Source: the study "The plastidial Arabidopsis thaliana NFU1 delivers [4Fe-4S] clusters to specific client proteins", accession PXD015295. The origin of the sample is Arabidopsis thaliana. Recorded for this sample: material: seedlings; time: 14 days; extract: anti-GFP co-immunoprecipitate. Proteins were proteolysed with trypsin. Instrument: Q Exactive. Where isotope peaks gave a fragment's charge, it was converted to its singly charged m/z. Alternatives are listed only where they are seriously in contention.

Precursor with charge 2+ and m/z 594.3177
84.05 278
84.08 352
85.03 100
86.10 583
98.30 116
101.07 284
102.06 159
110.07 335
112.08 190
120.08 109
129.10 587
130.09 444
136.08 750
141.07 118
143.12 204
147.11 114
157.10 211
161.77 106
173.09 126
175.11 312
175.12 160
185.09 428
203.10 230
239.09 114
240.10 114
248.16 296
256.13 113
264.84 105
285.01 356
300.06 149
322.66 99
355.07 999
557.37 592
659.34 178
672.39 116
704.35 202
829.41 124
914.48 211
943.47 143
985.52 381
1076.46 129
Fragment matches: 557.37 y5; 129.10 y1-H2O; 86.10 immonium L/I; 130.09 y1-NH3; 185.09 b2-H2O; 985.52 y9; 84.08 immonium K-NH3; 175.11 a2; 248.16 y2; 101.07 immonium Q; 84.05 immonium Q-NH3; 203.10 b2; 672.39 y6; 147.11 y1; 256.13 b3-H2O
Ranking:
1) TTANQDPLVTK, probability 0.99
Calculated monoisotopic mass: 1186.6194 Da
Precursor error: +1.2 ppm
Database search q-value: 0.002
Precursor neutral mass: 1186.621 Da
Termini: one end was not made by the enzyme